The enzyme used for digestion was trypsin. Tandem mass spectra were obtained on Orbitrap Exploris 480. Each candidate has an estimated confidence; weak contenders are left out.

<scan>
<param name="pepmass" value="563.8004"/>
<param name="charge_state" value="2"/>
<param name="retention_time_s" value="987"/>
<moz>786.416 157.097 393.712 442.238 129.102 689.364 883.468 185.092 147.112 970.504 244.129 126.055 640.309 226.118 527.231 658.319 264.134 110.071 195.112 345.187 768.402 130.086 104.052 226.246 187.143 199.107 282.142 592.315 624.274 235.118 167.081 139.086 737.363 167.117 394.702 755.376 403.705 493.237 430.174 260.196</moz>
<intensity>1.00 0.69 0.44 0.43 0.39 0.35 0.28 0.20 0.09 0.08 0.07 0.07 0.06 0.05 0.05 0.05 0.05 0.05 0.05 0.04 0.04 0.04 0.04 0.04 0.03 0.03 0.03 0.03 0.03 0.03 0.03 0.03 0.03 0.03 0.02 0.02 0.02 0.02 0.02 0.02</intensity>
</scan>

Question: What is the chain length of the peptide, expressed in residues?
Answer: The peptide has 11 residues.

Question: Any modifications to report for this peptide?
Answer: No.

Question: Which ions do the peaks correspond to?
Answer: 104.052 (imm(M)); 129.102 (a2); 130.086 (y1-NH3); 139.086 (b2-H2O); 147.112 (y1); 157.097 (b2); 167.081 (internal SP-H2O); 167.117 (internal PP-CO); 185.092 (internal SP); 195.112 (internal PP); 226.118 (b3-H2O); 244.129 (b3); 260.196 (y2); 264.134 (internal SPP-H2O); 282.142 (internal SPP); 345.187 (y6++); 393.712 (y7++); 430.174 (internal PSNM); 442.238 (y8++); 493.237 (internal PPPSN); 592.315 (y5); 640.309 (internal PPSNML); 689.364 (y6); 768.402 (y7-H2O); 786.416 (y7); 883.468 (y8); 970.504 (y9)

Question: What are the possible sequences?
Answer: {"GVSPPPSNMLK": "very high, 99%"}